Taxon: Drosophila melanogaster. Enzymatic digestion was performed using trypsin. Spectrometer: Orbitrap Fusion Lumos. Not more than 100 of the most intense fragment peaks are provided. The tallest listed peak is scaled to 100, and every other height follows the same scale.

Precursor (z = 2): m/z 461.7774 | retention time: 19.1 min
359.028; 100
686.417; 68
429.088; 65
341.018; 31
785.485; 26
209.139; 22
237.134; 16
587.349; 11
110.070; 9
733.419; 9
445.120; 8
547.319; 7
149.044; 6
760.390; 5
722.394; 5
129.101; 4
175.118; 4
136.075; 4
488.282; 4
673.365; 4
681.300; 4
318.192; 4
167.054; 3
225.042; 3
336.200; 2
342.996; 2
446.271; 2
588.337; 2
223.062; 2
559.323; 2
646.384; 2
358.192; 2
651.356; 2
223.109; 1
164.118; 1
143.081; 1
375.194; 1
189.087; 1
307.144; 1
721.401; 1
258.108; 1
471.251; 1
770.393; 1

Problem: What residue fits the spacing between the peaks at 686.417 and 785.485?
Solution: A difference of 99.068 is observed; it matches valine (V), residue mass 99.068.

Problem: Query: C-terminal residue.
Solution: Arginine, written R.

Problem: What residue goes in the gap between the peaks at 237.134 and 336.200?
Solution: The two peaks differ by 99.066; this matches valine (V), residue mass 99.068.

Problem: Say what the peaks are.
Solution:
- y1+, 175.118
- y3+, 375.194
- y4+, 488.282
- y5+, 587.349
- y6+, 686.417
- y7+, 785.485
- b2+, 237.134
- b3+, 336.200
- y4-NH3+, 471.251
- b3-H2O+, 318.192
- a2+, 209.139
- Imm-H, 110.070

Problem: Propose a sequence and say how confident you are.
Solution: HVVVIAER (99%)